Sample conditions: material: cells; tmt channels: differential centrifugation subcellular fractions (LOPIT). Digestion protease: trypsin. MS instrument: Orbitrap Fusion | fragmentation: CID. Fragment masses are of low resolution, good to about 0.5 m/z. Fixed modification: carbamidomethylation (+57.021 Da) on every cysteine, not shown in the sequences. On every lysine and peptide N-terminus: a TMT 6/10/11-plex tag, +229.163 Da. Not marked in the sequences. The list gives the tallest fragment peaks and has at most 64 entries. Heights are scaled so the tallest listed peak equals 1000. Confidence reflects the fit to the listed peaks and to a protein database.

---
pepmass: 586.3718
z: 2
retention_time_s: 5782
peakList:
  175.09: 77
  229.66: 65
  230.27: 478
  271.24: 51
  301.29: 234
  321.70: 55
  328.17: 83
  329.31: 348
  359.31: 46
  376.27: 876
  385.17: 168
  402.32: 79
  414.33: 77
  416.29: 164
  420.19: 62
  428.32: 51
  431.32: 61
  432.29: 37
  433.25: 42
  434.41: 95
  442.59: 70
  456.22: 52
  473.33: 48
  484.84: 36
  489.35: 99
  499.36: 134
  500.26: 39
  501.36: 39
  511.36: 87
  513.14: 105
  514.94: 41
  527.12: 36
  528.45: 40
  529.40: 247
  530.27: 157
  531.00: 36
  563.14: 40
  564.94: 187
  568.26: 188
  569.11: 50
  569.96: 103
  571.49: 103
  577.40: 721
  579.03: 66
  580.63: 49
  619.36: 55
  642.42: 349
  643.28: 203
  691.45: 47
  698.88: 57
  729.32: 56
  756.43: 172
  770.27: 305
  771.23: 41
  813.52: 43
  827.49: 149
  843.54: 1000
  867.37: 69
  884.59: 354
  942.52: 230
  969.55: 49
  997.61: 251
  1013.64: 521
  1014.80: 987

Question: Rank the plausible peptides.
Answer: VSLLQGGLR
Chance of being right: 99%

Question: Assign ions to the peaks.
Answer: 175.09 y1, 271.24 y2-NH3, 301.29 a1, 328.17 y3-NH3, 329.31 b1, 385.17 y4-NH3, 402.32 y4, 416.29 b2, 511.36 b3-H2O, 529.40 b3, 530.27 y5, 577.40 prec-H2O^2+, 642.42 b4, 756.43 y7, 827.49 b6, 843.54 y8, 884.59 b7, 997.61 b8

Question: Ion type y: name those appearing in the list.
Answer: y1, y4, y5, y7 and y8.

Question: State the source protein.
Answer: Translocase of outer mitochondrial membrane 40 (PAPYR_2518, A0ABQ8URW3), residues 166 to 174 (shared; other genes: 1).

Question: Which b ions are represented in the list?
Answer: b1, b2, b3, b4, b6, b7 and b8.